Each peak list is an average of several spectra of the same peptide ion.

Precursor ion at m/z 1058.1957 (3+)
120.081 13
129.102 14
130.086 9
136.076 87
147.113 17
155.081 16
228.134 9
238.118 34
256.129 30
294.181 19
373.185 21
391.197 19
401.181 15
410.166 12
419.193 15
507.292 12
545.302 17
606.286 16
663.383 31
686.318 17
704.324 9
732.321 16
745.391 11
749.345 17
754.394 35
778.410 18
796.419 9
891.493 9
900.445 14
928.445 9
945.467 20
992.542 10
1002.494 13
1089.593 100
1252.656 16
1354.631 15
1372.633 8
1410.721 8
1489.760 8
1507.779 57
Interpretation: YGLETAN[+0.9840]PVGPDGTYLLGTYPTLDGVNVFK
Match confidence: 90%
Other candidates: none found
PTMs: deamidation on N7
Bonds covered: 10 of 29
Peak identities:
120.081	F immonium
129.102	y1-H2O
130.086	y1-NH3
136.076	Y immonium
147.113	y1
155.081	int(GP)
294.181	y2
419.193	int(GTYP)
507.292	y4
545.302	y10(2+)
663.383	y6
732.321	b7-H2O
778.410	y7
891.493	y8
928.445	b9-H2O
992.542	y9
1089.593	y10
1252.656	y11
1410.721	y13

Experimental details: The sample was prepared from Escherichia coli. Spectra were acquired by HCD fragmentation.